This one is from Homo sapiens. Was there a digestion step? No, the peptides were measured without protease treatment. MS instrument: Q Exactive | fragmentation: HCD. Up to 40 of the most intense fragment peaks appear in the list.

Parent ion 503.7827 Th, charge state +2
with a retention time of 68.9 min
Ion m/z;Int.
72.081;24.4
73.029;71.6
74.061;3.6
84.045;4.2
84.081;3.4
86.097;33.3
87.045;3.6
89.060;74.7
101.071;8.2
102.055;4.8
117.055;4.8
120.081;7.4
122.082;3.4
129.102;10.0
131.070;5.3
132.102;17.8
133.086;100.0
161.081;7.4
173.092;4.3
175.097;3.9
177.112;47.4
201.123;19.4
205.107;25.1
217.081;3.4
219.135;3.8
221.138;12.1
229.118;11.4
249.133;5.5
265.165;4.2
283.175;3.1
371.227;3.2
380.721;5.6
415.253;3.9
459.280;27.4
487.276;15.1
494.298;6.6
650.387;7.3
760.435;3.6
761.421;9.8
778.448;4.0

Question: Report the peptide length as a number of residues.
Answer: 9 residues in total.

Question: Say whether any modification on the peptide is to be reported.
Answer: No, none.

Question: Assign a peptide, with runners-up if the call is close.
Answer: VEQGVKFSL
P(correct): 0.99
Next best: nothing close

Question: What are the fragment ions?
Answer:
ion	m/z
Imm-L/I	86.097
Imm-V	72.081
a2	201.123
y1	132.102
b2	229.118
y7-NH3	761.421
Imm-Q	101.071
Imm-F	120.081
y6	650.387
y4	494.298
y7-H2O++	380.721
Imm-E	102.055
Imm-E-H2O	84.045
y7	778.448
y2	219.135
y7-H2O	760.435
Imm-K-NH3	84.081

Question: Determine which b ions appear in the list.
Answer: b2.

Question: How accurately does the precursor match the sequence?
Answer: Calculated m/z 503.7820 implies an error of +1.3 ppm.